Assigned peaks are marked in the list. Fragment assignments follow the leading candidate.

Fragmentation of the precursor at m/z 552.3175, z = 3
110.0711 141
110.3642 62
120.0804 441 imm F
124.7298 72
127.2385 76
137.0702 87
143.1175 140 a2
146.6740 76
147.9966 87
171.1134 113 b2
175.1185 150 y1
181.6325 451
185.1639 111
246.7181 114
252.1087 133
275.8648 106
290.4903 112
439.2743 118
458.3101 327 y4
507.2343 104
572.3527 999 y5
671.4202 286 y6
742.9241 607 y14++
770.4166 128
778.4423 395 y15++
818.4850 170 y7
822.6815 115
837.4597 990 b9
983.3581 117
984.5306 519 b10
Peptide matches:
  VALRPGAGDFVNGILR, 0.90
Chemical formula: C74H123N23O20
Error: -0.5 ppm
Share of listed intensity explained: 70%
Bonds covered: 7 of 15

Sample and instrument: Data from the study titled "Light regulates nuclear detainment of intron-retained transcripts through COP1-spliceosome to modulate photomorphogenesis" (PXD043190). The sample originates from Arabidopsis thaliana. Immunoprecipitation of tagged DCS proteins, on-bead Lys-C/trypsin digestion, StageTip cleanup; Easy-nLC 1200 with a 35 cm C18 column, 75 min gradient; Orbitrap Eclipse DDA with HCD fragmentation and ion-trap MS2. Recorded for this sample: genotype: DCS3 overexpression (HA tag); treatment: immunoprecipitation bait DCS3 (HA tag). Proteins were cut into peptides with trypsin. Spectra were acquired by HCD fragmentation.